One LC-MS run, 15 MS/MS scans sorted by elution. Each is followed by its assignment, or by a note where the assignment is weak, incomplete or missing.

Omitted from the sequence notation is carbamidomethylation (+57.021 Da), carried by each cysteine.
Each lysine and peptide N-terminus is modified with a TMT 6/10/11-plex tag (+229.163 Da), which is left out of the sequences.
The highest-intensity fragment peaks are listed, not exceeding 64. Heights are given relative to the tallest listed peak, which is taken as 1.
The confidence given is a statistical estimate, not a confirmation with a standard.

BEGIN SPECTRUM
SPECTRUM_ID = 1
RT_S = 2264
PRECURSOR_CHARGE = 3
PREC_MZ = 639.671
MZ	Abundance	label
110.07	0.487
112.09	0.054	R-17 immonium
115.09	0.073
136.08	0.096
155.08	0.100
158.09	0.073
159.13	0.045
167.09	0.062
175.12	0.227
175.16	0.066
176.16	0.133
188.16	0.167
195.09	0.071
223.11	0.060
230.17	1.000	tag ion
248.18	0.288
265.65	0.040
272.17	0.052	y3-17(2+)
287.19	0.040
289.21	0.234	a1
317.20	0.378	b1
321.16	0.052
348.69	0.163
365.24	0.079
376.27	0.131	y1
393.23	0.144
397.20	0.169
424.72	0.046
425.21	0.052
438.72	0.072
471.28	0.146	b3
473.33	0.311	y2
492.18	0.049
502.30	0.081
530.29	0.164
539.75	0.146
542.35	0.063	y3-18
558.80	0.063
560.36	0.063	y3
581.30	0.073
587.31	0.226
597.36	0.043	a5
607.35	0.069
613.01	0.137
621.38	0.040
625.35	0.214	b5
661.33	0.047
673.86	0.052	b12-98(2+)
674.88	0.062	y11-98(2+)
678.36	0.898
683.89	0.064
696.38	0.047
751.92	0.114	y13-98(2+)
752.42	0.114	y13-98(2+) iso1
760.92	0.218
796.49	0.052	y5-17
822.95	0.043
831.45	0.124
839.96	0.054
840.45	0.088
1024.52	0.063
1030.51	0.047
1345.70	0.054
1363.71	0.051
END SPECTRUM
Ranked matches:
- SPGPGPSQS(+79.97)PRSPK | weak, 45%
- SPGPGPS(+79.97)QSPRSPK | very weak, 30%
- SPGPGPSQSPRS(+79.97)PK | very weak, 10%
The fragments leave the site open.
Species: Homo sapiens
Measured neutral mass: 1915.991 Da

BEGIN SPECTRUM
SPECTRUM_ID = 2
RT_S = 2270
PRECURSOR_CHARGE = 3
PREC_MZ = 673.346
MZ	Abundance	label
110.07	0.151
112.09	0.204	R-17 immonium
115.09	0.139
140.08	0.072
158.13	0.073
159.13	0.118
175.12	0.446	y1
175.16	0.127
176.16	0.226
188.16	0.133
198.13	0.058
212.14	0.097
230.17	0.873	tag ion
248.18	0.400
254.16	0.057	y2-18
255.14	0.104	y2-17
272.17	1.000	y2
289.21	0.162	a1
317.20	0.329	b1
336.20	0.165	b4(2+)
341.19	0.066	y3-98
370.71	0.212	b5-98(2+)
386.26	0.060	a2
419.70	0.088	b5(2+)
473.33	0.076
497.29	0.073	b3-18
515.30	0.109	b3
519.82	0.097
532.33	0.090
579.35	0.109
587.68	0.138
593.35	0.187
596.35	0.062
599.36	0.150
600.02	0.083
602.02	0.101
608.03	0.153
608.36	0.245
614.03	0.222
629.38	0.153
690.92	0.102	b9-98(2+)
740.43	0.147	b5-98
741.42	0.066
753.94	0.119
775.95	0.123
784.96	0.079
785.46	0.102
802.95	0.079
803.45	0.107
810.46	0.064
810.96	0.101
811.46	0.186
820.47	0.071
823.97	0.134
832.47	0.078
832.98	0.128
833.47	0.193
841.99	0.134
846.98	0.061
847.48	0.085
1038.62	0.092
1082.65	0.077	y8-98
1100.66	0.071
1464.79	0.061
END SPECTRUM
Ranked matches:
- SPTRS(+79.97)PSVKTS(+79.97)PR | very strong, 98%
Modified residues: phosphorylation on S5 and phosphorylation on S11
Theoretical neutral mass: 2017.0165 Da
Species: Homo sapiens
Measured neutral mass: 2017.016 Da

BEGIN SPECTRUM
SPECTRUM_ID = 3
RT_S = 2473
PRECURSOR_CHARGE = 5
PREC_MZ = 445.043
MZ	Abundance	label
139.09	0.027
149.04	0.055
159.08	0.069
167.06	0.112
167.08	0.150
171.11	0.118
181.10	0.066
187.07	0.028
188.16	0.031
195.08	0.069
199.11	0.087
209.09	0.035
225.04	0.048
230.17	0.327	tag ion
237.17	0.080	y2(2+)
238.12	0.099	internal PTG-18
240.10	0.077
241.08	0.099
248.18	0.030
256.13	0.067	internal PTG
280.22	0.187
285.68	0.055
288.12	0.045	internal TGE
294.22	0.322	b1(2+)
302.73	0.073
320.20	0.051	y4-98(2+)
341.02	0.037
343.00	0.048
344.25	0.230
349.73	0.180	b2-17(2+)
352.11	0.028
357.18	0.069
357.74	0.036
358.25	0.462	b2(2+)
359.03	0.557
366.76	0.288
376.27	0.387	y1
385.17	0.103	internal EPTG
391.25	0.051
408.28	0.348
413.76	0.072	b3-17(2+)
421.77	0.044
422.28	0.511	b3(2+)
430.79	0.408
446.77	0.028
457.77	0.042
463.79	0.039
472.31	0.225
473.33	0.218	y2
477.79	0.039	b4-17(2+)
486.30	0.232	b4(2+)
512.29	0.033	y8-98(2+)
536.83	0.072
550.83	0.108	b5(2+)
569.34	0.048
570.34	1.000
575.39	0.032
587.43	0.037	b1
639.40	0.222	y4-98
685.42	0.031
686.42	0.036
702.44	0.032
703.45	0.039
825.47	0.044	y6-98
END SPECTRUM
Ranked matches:
- KQQQEPTGEPS(+79.97)PK | very strong, 99%
Modified residues: phosphorylation on S11
Theoretical neutral mass: 2220.1760 Da
Species: Homo sapiens
Measured neutral mass: 2220.179 Da

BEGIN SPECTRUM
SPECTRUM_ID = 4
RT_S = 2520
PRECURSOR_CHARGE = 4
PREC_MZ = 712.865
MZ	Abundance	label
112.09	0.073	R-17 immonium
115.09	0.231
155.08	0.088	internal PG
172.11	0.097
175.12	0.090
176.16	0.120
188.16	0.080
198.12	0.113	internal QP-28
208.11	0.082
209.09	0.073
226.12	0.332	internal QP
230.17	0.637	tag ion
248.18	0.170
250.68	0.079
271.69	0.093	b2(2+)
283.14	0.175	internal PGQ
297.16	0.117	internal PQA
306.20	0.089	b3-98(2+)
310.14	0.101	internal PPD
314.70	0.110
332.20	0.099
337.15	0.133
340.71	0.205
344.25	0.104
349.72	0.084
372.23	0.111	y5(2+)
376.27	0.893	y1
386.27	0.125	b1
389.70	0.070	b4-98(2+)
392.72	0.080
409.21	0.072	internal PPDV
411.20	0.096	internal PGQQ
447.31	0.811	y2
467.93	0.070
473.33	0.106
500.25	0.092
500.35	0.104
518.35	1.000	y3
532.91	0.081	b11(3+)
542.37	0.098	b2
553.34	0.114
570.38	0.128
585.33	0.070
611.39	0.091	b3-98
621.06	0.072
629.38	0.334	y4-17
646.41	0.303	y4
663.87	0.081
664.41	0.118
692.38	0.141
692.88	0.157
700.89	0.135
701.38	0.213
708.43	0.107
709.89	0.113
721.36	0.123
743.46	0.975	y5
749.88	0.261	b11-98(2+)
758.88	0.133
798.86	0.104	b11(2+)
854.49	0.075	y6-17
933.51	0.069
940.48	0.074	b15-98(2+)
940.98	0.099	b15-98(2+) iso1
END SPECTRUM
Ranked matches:
- RRS(+79.97)S(+79.97)PSARPPDVPGQQPQAAK | moderate, 80%
- RRS(+79.97)SPS(+79.97)ARPPDVPGQQPQAAK | very weak, 15%
The fragments leave the site open.
Species: Homo sapiens
Measured neutral mass: 2847.431 Da

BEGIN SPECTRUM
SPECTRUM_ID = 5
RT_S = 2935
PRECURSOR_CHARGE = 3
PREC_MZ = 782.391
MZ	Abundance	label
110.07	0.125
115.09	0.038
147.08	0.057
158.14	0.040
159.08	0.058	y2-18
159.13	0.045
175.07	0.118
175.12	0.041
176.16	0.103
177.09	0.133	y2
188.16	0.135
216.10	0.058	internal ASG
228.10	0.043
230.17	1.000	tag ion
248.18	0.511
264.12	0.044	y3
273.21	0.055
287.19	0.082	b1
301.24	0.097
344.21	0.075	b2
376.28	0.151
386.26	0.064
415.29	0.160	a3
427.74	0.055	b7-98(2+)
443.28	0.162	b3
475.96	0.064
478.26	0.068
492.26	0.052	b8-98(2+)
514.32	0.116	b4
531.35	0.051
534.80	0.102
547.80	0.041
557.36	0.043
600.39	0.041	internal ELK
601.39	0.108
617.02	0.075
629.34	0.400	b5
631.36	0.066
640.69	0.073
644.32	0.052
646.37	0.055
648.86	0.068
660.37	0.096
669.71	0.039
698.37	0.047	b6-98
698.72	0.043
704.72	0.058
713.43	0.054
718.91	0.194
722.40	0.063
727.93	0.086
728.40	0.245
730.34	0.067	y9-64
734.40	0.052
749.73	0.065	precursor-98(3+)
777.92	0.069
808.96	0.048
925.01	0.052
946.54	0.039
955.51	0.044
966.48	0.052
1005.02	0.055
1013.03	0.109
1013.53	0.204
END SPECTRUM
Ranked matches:
- GGVADS(+79.97)RELKPM(+15.99)ASGASSA | moderate, 80%
- GGVADSRELKPM(+15.99)AS(+79.97)GASSA | very weak, 15%
The fragments leave the site open.
Species: Homo sapiens
Measured neutral mass: 2344.151 Da

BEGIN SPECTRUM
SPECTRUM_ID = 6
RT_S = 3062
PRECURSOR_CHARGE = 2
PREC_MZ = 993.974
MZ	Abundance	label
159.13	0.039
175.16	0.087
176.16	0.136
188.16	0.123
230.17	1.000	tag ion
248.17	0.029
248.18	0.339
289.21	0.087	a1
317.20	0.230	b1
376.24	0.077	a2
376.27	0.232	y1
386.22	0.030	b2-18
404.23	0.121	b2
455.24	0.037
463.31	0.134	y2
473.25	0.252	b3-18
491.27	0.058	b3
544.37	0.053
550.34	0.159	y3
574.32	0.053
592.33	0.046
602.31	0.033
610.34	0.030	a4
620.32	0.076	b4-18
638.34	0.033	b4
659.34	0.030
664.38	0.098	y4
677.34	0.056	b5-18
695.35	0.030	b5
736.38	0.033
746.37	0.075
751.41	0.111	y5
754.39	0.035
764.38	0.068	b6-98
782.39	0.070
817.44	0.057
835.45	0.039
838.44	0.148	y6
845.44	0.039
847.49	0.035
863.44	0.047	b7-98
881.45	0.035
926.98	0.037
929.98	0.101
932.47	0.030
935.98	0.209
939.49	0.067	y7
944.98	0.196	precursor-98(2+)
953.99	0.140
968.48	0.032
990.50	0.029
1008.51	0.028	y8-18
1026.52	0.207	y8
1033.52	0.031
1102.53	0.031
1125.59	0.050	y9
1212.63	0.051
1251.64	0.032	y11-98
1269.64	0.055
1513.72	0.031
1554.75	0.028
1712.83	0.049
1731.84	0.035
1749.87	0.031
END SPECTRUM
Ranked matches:
- SSSFGS(+79.97)VSTSSNSSK | moderate, 75%
- SSSFGSVS(+79.97)TSSNSSK | very weak, 15%
- SSS(+79.97)FGSVSTSSNSSK | very weak, 5%
The fragments leave the site open.
Species: Homo sapiens
Measured neutral mass: 1985.933 Da

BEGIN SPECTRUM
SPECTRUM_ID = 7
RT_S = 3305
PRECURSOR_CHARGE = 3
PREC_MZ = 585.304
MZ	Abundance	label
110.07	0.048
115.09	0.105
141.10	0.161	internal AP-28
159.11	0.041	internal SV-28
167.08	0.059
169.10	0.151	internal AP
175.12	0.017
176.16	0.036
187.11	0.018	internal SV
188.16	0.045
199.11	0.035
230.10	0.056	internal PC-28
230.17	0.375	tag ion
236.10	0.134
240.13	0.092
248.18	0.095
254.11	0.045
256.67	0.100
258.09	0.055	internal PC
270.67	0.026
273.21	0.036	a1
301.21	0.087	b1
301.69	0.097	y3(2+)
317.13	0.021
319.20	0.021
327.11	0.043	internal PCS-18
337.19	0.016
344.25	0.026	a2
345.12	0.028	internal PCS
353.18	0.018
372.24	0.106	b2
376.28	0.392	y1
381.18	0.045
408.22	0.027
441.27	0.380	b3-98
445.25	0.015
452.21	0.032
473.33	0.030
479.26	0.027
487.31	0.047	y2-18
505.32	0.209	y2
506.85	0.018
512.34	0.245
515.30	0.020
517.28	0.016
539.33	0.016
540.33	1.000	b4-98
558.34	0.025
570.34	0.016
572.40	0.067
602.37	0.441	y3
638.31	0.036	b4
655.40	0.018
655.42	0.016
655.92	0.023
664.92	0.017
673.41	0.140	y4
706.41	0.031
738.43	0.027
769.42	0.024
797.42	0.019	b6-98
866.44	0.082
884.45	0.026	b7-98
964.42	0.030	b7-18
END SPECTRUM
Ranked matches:
- AAS(+79.97)VPCSVAPEK | very strong, 99%
Modified residues: phosphorylation on S3
Theoretical neutral mass: 1752.8887 Da
Species: Homo sapiens
Measured neutral mass: 1752.890 Da

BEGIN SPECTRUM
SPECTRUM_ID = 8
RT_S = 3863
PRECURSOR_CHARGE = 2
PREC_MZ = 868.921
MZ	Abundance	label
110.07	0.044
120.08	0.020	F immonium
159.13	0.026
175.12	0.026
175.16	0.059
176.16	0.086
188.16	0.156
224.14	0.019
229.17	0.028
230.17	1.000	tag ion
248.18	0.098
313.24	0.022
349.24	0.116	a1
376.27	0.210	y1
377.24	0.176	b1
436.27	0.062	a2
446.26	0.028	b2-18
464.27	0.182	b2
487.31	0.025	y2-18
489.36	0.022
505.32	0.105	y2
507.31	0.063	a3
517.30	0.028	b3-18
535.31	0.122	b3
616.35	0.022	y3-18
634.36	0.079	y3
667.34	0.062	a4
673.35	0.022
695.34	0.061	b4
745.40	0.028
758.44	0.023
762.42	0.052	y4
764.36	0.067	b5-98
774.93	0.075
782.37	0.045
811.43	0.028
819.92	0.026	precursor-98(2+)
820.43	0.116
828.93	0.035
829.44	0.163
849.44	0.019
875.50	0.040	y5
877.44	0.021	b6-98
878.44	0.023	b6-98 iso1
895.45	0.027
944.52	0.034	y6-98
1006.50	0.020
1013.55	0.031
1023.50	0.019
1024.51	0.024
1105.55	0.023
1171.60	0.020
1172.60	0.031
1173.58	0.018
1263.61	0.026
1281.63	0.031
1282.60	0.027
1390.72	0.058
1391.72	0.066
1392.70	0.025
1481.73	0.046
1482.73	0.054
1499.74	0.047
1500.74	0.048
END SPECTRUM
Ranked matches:
- FSACS(+79.97)LQEEK | very strong, 99%
Modified residues: phosphorylation on S5
Theoretical neutral mass: 1735.8258 Da
Species: Homo sapiens
Measured neutral mass: 1735.827 Da

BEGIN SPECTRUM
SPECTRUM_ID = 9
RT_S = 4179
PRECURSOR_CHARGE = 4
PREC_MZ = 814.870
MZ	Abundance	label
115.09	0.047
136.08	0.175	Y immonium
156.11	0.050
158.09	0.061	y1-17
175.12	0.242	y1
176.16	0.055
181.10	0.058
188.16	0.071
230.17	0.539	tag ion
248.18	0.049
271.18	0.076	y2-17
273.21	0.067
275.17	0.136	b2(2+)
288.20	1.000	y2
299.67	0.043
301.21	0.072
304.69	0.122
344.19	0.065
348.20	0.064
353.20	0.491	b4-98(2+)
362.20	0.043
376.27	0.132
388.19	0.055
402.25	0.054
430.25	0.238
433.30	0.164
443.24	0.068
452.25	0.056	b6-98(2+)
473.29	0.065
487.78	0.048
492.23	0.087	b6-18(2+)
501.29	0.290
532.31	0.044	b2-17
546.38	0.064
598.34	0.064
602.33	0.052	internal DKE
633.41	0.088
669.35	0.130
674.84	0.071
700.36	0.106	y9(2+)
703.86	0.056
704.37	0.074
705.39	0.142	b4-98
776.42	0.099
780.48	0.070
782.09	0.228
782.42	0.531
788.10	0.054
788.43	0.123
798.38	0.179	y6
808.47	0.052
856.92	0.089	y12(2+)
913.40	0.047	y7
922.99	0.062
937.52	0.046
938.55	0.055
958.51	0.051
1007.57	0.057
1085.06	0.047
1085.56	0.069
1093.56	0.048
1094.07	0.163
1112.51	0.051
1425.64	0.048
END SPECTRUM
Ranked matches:
- YRSS(+79.97)PTVYNS(+79.97)PTDKEDYMTDLR | weak, 60%
- YRSS(+79.97)PTVY(+79.97)NSPTDKEDYMTDLR | very weak, 10%
- YRSS(+79.97)PT(+79.97)VYNSPTDKEDYMTDLR | very weak, 10%
The fragments leave the site open.
Measured neutral mass: 3255.451 Da

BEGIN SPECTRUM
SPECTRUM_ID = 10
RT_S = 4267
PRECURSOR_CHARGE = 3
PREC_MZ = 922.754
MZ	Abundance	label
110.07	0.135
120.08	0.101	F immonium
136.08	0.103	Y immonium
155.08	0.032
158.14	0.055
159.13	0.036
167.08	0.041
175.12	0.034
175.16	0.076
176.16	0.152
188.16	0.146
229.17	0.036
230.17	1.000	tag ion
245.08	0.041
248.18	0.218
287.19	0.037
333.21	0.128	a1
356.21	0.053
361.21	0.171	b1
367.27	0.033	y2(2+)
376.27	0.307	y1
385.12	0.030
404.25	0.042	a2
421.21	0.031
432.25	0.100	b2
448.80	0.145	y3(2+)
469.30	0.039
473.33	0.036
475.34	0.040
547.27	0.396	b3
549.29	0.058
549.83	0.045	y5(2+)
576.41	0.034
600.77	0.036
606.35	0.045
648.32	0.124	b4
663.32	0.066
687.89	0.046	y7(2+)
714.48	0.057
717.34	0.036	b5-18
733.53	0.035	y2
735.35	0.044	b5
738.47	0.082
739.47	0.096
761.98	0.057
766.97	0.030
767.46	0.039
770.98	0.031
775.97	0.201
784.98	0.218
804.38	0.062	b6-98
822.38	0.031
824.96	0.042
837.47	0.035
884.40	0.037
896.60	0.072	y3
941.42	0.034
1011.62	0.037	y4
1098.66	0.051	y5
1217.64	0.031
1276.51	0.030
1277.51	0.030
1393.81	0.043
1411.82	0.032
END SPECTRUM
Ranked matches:
- MADTSS(+79.97)MDEDFESDYKK | strong, 95%
Modified residues: phosphorylation on S6
Theoretical neutral mass: 2765.2422 Da
Species: Homo sapiens
Measured neutral mass: 2765.240 Da

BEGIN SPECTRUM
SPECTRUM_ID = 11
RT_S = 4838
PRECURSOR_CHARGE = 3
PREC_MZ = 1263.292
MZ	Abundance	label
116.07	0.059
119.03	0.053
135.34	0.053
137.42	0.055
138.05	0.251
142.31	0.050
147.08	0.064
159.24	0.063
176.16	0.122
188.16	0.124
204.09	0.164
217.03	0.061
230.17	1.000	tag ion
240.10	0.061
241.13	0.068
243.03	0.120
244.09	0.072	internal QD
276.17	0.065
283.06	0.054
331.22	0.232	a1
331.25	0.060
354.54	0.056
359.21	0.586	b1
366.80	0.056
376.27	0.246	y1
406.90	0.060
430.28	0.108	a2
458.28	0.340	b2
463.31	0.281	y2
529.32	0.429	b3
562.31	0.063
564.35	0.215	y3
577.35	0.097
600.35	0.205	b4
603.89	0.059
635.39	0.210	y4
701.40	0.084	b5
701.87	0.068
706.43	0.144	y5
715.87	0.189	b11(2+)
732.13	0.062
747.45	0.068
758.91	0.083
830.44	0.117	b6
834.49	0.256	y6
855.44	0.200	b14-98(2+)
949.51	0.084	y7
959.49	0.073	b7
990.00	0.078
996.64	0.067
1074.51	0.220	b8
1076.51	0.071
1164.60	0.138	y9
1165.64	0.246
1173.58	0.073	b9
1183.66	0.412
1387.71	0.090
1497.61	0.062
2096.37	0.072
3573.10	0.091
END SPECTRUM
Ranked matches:
- EVAATEEDVTRLPS(+79.97)PTSPFSSLSQDQAATSK | strong, 90%
- EVAATEEDVTRLPSPTS(+79.97)PFSSLSQDQAATSK | very weak, 5%
The fragments leave the site open.
Modified residues: phosphorylation on S14
Theoretical neutral mass: 3786.8607 Da
Species: Homo sapiens
Measured neutral mass: 3786.854 Da

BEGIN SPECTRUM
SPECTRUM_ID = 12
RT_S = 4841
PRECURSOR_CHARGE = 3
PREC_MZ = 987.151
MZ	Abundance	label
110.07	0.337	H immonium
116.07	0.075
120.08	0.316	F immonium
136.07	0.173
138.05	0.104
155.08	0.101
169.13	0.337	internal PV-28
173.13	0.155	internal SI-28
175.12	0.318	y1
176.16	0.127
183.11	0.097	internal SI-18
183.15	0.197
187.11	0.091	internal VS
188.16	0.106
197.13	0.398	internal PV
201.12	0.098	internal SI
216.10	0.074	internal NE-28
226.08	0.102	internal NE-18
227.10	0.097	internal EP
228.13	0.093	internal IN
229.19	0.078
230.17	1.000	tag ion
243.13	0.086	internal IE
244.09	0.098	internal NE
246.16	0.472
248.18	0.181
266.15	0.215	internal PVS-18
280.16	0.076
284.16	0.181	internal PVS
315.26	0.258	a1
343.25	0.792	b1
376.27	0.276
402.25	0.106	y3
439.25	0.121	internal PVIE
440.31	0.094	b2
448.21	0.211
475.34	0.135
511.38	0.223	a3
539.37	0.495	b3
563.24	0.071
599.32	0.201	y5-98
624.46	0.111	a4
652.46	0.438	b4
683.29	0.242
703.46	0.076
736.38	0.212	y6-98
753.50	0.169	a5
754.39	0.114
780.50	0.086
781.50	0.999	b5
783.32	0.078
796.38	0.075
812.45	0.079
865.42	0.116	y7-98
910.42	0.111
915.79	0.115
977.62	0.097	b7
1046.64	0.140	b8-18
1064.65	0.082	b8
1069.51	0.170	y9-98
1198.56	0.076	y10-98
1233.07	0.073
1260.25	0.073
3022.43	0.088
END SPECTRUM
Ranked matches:
- LPVIEPVSINEENEGFEHNT(+79.97)QVR | very strong, 99%
Modified residues: phosphorylation on T20
Theoretical neutral mass: 2958.4327 Da
Species: Homo sapiens
Measured neutral mass: 2958.431 Da

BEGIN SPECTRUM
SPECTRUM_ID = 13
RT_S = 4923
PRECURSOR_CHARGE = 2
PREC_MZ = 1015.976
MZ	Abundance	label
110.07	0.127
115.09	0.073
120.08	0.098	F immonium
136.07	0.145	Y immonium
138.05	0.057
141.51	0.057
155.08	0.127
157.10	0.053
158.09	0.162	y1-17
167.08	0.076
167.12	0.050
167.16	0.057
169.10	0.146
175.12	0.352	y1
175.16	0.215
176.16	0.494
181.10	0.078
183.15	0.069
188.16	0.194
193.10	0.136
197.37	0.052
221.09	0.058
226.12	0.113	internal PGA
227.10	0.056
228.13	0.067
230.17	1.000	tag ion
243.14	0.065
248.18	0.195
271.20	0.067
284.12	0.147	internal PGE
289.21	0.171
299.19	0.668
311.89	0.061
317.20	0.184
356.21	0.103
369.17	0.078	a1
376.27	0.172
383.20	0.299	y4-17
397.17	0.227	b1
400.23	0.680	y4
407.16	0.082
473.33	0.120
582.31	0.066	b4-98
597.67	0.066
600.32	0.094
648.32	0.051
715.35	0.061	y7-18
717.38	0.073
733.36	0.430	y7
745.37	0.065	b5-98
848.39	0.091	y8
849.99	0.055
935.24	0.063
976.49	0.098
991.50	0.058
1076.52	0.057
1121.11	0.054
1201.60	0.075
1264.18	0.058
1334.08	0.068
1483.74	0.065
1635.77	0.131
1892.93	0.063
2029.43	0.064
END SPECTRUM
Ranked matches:
- S(+79.97)PGEYINIDFGEPGAR | strong, 90%
Modified residues: phosphorylation on S1
Theoretical neutral mass: 2029.9349 Da
Species: Homo sapiens
Measured neutral mass: 2029.937 Da

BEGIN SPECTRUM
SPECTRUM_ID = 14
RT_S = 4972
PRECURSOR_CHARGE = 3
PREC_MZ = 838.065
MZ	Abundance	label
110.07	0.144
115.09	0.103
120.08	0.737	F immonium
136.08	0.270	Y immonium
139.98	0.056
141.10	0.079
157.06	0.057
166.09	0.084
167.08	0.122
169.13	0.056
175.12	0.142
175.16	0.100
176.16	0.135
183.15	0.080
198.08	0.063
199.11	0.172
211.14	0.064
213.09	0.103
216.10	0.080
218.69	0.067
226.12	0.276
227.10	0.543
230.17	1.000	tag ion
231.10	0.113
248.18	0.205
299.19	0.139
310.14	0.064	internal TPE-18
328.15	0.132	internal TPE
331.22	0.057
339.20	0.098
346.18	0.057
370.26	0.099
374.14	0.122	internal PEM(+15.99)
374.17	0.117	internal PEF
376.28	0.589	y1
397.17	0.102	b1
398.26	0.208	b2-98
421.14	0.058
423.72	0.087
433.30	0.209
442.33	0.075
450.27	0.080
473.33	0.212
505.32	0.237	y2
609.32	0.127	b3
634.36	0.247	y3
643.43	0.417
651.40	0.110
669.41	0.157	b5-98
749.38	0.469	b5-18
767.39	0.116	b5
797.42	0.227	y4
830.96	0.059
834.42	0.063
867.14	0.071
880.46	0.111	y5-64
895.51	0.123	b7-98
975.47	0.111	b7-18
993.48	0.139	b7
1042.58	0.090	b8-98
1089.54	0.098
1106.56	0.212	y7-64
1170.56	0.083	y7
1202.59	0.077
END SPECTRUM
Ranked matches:
- S(+79.97)VIGTPEFMAPEM(+15.99)YEEK | strong, 90%
- S(+79.97)VIGTPEFM(+15.99)APEMYEEK | very weak, 10%
The fragments leave the site open.
Modified residues: phosphorylation on S1 and oxidation on M13
Theoretical neutral mass: 2511.1720 Da
Measured neutral mass: 2511.173 Da

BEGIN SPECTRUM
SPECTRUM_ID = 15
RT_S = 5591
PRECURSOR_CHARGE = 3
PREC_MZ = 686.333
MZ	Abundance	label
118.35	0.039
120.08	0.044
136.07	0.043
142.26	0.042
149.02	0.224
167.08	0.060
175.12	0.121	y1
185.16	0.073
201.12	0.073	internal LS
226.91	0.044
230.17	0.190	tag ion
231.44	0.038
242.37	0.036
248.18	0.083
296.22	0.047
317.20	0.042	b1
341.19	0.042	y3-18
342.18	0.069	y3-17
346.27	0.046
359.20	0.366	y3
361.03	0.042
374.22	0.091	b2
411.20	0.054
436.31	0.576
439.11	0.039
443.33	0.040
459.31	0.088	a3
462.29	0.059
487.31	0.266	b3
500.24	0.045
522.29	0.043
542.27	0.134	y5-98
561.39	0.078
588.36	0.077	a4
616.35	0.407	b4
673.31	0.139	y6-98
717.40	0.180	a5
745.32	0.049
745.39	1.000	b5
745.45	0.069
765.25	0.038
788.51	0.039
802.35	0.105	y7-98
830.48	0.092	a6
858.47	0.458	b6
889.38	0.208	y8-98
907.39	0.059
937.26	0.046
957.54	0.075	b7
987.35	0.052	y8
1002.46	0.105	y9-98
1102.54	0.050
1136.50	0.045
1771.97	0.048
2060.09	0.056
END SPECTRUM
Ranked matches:
- SGLEELVLSEMNS(+79.97)PSR | very strong, 99%
Modified residues: phosphorylation on S13
Theoretical neutral mass: 2055.9751 Da
Species: Homo sapiens
Measured neutral mass: 2055.977 Da

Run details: organism=Homo sapiens. Sample details: strain: KKU-213; material: biliary tract cancer cells; extract: IMAC phosphopeptide enrichment. enzyme=trypsin. Instrument: Q Exactive.